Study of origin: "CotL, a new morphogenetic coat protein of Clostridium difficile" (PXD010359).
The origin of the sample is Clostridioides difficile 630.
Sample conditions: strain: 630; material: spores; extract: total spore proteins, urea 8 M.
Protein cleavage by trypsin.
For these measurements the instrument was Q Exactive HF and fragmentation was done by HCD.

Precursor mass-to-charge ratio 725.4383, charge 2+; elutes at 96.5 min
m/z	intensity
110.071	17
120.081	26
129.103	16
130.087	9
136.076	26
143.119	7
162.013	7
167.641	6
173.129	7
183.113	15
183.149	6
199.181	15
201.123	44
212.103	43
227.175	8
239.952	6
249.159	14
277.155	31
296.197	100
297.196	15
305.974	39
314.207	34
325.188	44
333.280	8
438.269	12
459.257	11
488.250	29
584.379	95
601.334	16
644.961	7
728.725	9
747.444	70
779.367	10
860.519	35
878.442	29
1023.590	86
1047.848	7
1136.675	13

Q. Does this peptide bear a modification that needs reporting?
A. None to report.

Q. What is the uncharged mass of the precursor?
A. With 1.00728 as the proton mass, (m/z − 1.00728) × 2 = 1448.862 Da.

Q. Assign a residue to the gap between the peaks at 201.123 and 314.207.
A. A difference of 113.084 is observed; it matches leucine or isoleucine (L/I), residue mass 113.084.

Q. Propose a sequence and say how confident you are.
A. ISLIYIYPNIIK
Estimated probability: 99%

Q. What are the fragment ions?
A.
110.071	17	?
120.081	26	?
129.103	16	y1-H2O
130.087	9	y1-NH3
136.076	26	immonium Y
143.119	7	?
162.013	7	?
167.641	6	?
173.129	7	a2
183.113	15	b2-H2O
183.149	6	?
199.181	15	int LI-CO
201.123	44	b2
212.103	43	int PN
227.175	8	int LI
239.952	6	?
249.159	14	int IY-CO
277.155	31	int IY
296.197	100	b3-H2O
297.196	15	?
305.974	39	?
314.207	34	b3
325.188	44	int PNI
333.280	8	?
438.269	12	int PNII
459.257	11	?
488.250	29	int IYPN
584.379	95	y5
601.334	16	?
644.961	7	?
728.725	9	?
747.444	70	y6
779.367	10	?
860.519	35	y7
878.442	29	?
1023.590	86	y8
1047.848	7	?
1136.675	13	y9

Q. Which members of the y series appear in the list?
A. y5, y6, y7, y8 and y9.

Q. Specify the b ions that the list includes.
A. b2 and b3.

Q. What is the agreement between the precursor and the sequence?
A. Referenced to the computed m/z of 725.4394, the error is -1.5 ppm.